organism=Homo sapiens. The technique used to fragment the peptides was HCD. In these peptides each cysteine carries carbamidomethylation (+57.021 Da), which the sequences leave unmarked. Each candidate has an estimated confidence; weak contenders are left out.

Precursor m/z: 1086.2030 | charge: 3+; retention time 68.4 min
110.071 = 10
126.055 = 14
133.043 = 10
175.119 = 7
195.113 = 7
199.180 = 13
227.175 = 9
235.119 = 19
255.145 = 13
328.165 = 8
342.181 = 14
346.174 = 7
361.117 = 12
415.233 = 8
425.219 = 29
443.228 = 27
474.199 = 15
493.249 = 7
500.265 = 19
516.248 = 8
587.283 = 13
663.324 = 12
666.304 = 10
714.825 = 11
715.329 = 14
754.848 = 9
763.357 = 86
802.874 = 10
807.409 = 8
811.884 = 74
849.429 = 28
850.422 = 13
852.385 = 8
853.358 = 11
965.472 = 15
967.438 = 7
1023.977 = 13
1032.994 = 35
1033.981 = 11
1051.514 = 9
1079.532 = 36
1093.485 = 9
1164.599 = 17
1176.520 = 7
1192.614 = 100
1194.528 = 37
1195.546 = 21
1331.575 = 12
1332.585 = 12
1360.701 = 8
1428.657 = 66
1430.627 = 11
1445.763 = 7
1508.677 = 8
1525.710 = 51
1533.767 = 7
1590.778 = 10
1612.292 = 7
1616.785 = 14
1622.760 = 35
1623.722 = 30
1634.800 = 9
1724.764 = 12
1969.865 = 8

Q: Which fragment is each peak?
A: y1 175.119 | y4 500.265 | y5 663.324 | y7 849.429 | y7²⁺ 425.219 | y9 1093.485 | y10 1194.528 | y11²⁺ 666.304 | y12 1428.657 | y12²⁺ 714.825 | y13 1525.710 | y13²⁺ 763.357 | y14 1622.760 | y14²⁺ 811.884 | y18²⁺ 1032.994 | b2 227.175 | b4 516.248 | b5 587.283 | b9 1079.532 | b10 1192.614 | b13 1533.767 | y2-NH3 255.145 | y10-H2O 1176.520 | y13-NH3 1508.677 | y13-NH3²⁺ 754.848 | y14-H2O²⁺ 802.874 | y18-H2O²⁺ 1023.977 | a2 199.180 | int. PP 195.113 | int. PH 235.119 | int. PFT-H2O 328.165 | int. PPF 342.181 | int. PFT 346.174 | int. CEA 361.117 | int. PPFT 443.228 | int. LCEA 474.199 | int. LQHN 493.249 | imm H 110.071 | imm C(cam) 133.043 | y12²⁺ 13C 715.329

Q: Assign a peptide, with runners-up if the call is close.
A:
  ILCEALQHNLPPFTPPPHTEDSVYPMPR, 0.99

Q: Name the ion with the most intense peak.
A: At m/z 1192.614 the ion is b10, which denotes the first 10 residues (ILCEALQHNL), charge 1+.

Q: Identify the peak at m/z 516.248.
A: For m/z 516.248, the assignment is b4: the first 4 residues (ILCE), charge 1+.

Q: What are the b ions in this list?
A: b2, b4, b5, b9, b10 and b13.

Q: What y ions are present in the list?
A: y1, y4, y5, y7, y9, y10, y11, y12, y13, y14 and y18.